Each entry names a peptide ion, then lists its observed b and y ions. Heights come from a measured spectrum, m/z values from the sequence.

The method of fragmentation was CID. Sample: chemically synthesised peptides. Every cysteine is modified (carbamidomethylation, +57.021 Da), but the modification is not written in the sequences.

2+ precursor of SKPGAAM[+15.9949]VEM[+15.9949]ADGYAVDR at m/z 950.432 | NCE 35
290.146 1% = y(2)
313.187 1% = b(3)
370.208 1% = b(4)
389.214 2% = y(3)
441.246 1% = b(5)
444.218 1% = b(9)²⁺
460.251 3% = y(4)
507.221 1% = y(9)²⁺
512.283 2% = b(6)
553.254 1% = b(11)²⁺
621.277 1% = y(11)²⁺
623.315 4% = y(5)
639.279 2% = b(13)²⁺
659.318 2% = b(7)
680.336 30% = y(6)
694.795 2% = y(12)²⁺
730.313 2% = y(13)²⁺
756.329 1% = b(15)²⁺
758.387 4% = b(8)
765.832 1% = y(14)²⁺
794.343 1% = y(15)²⁺
795.363 4% = y(7)
842.869 100% = y(16)²⁺
863.377 1% = b(17)²⁺
866.400 4% = y(8)
887.429 5% = b(9)
1013.436 5% = y(9)
1034.464 1% = b(10)
1105.502 1% = b(11)
1142.478 7% = y(10)
1220.529 11% = b(12)
1241.547 4% = y(11)
1277.550 1% = b(13)
1388.582 2% = y(12)
1440.613 1% = b(14)
1459.619 3% = y(13)
1511.651 1% = b(15)
1530.656 1% = y(14)
1587.678 1% = y(15)
1610.719 1% = b(16)
1684.731 2% = y(16)
1725.746 3% = b(17)

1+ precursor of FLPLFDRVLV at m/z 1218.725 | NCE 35
358.213 4% = b(3)
471.297 2% = b(4)
486.340 100% = y(4)
601.367 6% = y(5)
618.365 7% = b(5)
733.392 2% = b(6)
748.435 7% = y(6)
861.519 14% = y(7)
889.493 76% = b(7)
958.572 36% = y(8)
988.561 23% = b(8)
1071.656 9% = y(9)
1101.646 54% = b(9)

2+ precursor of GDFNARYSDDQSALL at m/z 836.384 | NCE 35
245.186 2% = y(2)
316.223 1% = y(3)
320.124 1% = b(3)
403.255 1% = y(4)
434.167 1% = b(4)
456.204 1% = b(8)²⁺
505.204 1% = b(5)
531.314 2% = y(5)
571.231 1% = b(10)²⁺
584.286 1% = y(10)²⁺
635.260 1% = b(11)²⁺
646.341 2% = y(6)
661.305 7% = b(6)
676.826 2% = y(12)²⁺
678.776 2% = b(12)²⁺
714.295 36% = b(13)²⁺
750.360 2% = y(13)²⁺
770.837 100% = b(14)²⁺
807.873 1% = y(14)²⁺
824.369 4% = b(7)
848.400 1% = y(8)
911.401 6% = b(8)
1011.463 3% = y(9)
1026.427 5% = b(9)
1141.454 5% = b(10)
1167.564 3% = y(10)
1238.601 1% = y(11)
1269.513 9% = b(11)
1352.644 1% = y(12)
1356.545 4% = b(12)
1427.582 13% = b(13)
1540.666 1% = b(14)

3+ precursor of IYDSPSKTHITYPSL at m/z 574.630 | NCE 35
219.134 1% = y(2)
277.155 4% = b(2)
316.187 6% = y(3)
392.182 1% = b(3)
396.200 1% = b(7)²⁺
415.724 1% = y(7)²⁺
446.724 1% = b(8)²⁺
466.248 1% = y(8)²⁺
479.214 2% = b(4)
479.250 2% = y(4)
515.254 3% = b(9)²⁺
571.796 1% = b(10)²⁺
580.298 1% = y(5)
622.320 4% = b(11)²⁺
622.338 4% = y(11)²⁺
663.298 1% = b(6)
665.854 1% = y(12)²⁺
693.382 1% = y(6)
703.851 34% = b(12)²⁺
723.367 8% = y(13)²⁺
791.393 1% = b(7)
795.894 100% = b(14)²⁺
804.899 2% = y(14)²⁺
830.441 1% = y(7)
892.441 1% = b(8)
931.488 1% = y(8)
1029.500 1% = b(9)
1142.584 1% = b(10)
1243.632 1% = b(11)
1243.668 1% = y(11)

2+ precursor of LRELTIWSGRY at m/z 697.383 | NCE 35
270.192 18% = b(2)
338.182 4% = y(2)
363.729 1% = b(6)²⁺
391.203 1% = y(6)²⁺
395.204 10% = y(3)
399.235 15% = b(3)
456.769 3% = b(7)²⁺
482.236 27% = y(4)
498.269 4% = y(8)²⁺
500.285 2% = b(8)²⁺
512.319 11% = b(4)
528.795 1% = b(9)²⁺
562.790 3% = y(9)²⁺
606.846 100% = b(10)²⁺
613.367 18% = b(5)
640.841 22% = y(10)²⁺
668.315 79% = y(5)
726.451 52% = b(6)
781.399 41% = y(6)
882.447 61% = y(7)
912.530 66% = b(7)
995.531 51% = y(8)
999.562 21% = b(8)
1056.584 25% = b(9)
1124.573 85% = y(9)
1212.685 3% = b(10)
1280.675 1% = y(10)

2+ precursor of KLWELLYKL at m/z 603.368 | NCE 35
242.186 6% = b(2)
260.197 21% = y(2)
268.676 1% = y(4)²⁺
279.158 1% = b(4)²⁺
325.218 1% = y(5)²⁺
389.739 1% = y(6)²⁺
392.242 1% = b(6)²⁺
423.260 17% = y(3)
428.266 7% = b(3)
473.773 2% = b(7)²⁺
482.779 2% = y(7)²⁺
536.344 10% = y(4)
537.821 10% = b(8)²⁺
539.321 7% = y(8)²⁺
557.308 9% = b(4)
649.428 14% = y(5)
670.392 17% = b(5)
778.471 11% = y(6)
783.476 51% = b(6)
946.540 100% = b(7)
964.550 49% = y(7)
1074.635 12% = b(8)
1077.634 39% = y(8)